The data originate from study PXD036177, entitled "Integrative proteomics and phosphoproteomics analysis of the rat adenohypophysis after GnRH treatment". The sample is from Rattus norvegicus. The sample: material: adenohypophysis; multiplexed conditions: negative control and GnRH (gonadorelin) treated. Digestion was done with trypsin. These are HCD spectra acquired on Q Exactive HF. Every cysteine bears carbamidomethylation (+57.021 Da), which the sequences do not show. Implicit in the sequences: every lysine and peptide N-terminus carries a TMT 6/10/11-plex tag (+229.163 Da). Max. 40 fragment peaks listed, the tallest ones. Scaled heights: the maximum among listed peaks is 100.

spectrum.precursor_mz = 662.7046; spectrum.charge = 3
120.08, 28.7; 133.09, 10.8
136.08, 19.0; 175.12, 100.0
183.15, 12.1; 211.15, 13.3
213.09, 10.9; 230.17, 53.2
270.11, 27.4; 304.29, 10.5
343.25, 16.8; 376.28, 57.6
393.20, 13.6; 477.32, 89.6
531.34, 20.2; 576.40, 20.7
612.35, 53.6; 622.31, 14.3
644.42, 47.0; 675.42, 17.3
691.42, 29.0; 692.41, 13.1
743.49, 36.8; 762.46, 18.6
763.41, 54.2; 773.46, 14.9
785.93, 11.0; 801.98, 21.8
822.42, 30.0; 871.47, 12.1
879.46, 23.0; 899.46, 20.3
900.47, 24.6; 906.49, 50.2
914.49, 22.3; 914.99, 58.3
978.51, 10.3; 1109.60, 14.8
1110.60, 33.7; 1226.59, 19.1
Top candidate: LTSLVPFVDAFQLER, carrying a sodium ion in place of a proton (+21.982 Da) at an undetermined site (toss-up)
Explained peaks: y1 175.12, y6 763.41, whole tag 230.17, b4 644.42, b5 743.49, y14(2+) 822.42, imm F 120.08, b3 531.34, y10-17 1226.59, b1 343.25, y10(2+) 622.31